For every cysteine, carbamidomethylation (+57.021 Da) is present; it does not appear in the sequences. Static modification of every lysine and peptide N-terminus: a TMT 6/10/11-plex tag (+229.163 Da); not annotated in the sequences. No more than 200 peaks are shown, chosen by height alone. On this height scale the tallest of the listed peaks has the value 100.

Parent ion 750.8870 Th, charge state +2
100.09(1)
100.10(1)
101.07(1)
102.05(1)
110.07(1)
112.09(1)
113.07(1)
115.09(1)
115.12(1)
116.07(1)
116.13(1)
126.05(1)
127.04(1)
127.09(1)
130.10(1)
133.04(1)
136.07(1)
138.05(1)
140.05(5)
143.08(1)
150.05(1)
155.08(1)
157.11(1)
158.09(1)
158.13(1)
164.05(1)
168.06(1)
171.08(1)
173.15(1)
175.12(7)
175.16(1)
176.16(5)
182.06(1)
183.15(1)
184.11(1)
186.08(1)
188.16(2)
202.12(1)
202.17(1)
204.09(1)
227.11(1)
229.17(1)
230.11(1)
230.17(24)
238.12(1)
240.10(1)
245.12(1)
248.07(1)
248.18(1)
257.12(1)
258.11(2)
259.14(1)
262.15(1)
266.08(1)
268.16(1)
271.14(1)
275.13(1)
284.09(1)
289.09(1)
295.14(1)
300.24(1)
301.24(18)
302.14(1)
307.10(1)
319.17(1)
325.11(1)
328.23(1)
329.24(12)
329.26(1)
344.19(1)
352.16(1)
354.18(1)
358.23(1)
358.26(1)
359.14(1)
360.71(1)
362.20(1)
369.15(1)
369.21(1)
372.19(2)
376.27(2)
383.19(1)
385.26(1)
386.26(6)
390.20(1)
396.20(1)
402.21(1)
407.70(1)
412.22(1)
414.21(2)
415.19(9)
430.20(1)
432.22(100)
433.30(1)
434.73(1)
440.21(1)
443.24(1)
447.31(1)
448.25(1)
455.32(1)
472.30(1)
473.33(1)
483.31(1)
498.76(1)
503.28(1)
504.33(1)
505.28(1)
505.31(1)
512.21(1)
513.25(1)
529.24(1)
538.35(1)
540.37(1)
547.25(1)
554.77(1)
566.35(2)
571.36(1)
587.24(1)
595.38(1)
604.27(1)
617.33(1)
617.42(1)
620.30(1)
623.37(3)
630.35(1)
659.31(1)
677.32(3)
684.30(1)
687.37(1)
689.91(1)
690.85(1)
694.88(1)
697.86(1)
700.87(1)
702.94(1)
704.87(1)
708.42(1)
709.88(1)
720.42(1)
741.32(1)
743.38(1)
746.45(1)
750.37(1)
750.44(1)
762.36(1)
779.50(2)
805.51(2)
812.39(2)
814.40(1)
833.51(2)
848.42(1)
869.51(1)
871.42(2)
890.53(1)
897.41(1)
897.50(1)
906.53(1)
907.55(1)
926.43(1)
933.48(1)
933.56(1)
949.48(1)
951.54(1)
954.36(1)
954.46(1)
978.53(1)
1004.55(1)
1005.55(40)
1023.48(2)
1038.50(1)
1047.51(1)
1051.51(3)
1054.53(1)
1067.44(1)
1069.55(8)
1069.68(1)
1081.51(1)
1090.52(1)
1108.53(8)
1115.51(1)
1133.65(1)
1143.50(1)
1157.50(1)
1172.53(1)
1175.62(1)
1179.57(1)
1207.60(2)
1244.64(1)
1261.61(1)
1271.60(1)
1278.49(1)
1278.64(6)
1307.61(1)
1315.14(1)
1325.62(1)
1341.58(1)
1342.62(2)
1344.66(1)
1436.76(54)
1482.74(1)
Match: VGPM(ox)GPIGDP(ox)GSR - 0.70; none of these - 0.30
Peak annotations:
| m/z | ion |
|---|---|
| 112.09 | immonium R-NH3 |
| 127.09 | internal-GP-CO |
| 143.08 | internal-P(ox)G-CO |
| 155.08 | internal-GP |
| 157.11 | y1-H2O |
| 158.09 | y1-NH3 |
| 171.08 | internal-P(ox)G |
| 175.12 | y1 |
| 230.17 | tag ion |
| 240.10 | internal-P(ox)GS-H2O |
| 245.12 | y2-NH3 |
| 258.11 | internal-P(ox)GS |
| 262.15 | y2 |
| 268.16 | internal-GPI |
| 301.24 | a1 |
| 302.14 | y3-NH3 |
| 319.17 | y3 |
| 329.24 | b1 |
| 358.26 | a2 |
| 359.14 | internal-GPM(ox)G |
| 383.19 | internal-PIGD |
| 386.26 | b2 |
| 407.70 | y8++ |
| 414.21 | y4-H2O |
| 415.19 | y4-NH3 |
| 432.22 | y4 |
| 455.32 | a3 |
| 483.31 | b3 |
| 529.24 | y5-H2O |
| 547.25 | y5 |
| 566.35 | b4-CH4SO |
| 587.24 | y6-NH3 |
| 604.27 | y6 |
| 623.37 | b5-CH4SO |
| 630.35 | b4 |
| 687.37 | b5 |
| 814.40 | y8 |
| 833.51 | b7-CH4SO |
| 869.51 | a7 |
| 871.42 | y9 |
| 890.53 | b8-CH4SO |
| 897.50 | b7 |
| 954.46 | y10-CH4SO |
| 1005.55 | b9-CH4SO |
| 1051.51 | y11-CH4SO |
| 1069.55 | b9 |
| 1108.53 | y12-CH4SO |
| 1115.51 | y11 |
| 1172.53 | y12 |
| 1175.62 | b11-CH4SO |

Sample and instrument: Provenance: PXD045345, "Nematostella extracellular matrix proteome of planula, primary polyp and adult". Sample species: Nematostella vectensis. Recorded for this sample: material: decellularized mesoglea (extracellular matrix). Cleaved with trypsin. Mass spectrometer used: Q Exactive.